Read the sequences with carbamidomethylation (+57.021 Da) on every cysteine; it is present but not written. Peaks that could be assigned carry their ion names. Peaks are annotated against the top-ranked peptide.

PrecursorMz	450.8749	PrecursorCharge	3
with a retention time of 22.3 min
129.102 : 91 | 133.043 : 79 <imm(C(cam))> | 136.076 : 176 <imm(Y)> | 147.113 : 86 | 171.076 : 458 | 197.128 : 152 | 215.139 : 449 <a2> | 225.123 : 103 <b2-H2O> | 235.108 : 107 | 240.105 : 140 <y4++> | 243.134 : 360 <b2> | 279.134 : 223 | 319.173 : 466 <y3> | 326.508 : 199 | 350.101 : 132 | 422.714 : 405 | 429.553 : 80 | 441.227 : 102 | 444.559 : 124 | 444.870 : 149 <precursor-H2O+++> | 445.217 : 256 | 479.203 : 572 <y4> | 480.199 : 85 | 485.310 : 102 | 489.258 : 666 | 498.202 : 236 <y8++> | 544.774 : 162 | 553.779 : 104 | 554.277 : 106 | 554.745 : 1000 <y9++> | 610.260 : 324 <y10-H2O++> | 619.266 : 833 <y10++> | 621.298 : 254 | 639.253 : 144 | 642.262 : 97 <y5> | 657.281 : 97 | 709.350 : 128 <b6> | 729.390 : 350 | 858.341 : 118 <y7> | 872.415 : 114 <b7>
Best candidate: LELHESYCGSR (0.99)
Mods: only the fixed ones
Chemical formula: C56H87N17O20S
Calculated monoisotopic mass: 1349.6034 Da
Error: -0.4 ppm
Share of listed intensity explained: 54%
Measured neutral mass: 1349.603 Da
Residues the ladder does not order: E5-S6, G9-R11

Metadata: The sample: run type: standard. Frag. method: HCD. Sample: chemically synthesised peptides.